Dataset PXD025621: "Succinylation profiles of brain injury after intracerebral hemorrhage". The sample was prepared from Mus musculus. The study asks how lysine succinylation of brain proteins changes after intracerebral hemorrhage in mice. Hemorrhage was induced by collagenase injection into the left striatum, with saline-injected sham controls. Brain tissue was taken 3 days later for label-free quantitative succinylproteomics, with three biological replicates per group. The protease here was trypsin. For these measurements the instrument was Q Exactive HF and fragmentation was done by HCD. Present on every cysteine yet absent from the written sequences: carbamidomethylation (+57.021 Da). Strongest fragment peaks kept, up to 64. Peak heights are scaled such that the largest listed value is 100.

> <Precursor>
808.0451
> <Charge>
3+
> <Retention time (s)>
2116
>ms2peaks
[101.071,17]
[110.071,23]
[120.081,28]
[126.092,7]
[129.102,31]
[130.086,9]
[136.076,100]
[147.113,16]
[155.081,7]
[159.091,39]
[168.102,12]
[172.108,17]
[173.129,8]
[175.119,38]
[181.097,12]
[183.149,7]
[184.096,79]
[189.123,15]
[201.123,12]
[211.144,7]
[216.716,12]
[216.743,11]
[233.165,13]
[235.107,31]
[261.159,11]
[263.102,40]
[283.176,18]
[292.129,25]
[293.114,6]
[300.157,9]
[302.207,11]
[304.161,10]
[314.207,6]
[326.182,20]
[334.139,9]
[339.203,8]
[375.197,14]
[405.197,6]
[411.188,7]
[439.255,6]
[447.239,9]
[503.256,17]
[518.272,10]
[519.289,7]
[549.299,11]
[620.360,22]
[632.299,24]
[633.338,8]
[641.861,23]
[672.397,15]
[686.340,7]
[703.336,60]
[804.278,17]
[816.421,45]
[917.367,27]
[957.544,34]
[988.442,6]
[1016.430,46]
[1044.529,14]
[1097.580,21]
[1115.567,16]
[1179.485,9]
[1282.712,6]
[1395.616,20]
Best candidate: (ac)-MDDREDLVYQAK(succ)LAEQAER
Reliability: 0.99
Molecular formula: C101H160N28O39S; Calculated monoisotopic mass: 2421.1118 Da; Error: +0.7 ppm; Share of listed intensity explained: 37%; From protein: 14-3-3 protein epsilon (Ywhae, P62259); Residues: 1-19; Protein's organism: Mus musculus; Measured neutral mass: 2421.113 Da; Order not fixed by the main ion series: M1-D6
Labelled peaks:
101.07 → immonium Q
136.08 → immonium Y
175.12 → y1
304.16 → y2
375.20 → y3
503.26 → y4
632.30 → y5
703.34 → y6
804.28 → b6
816.42 → y7
917.37 → b7
988.44 → a8
1016.43 → b8
1044.53 → y8
1115.57 → y9
1179.49 → b9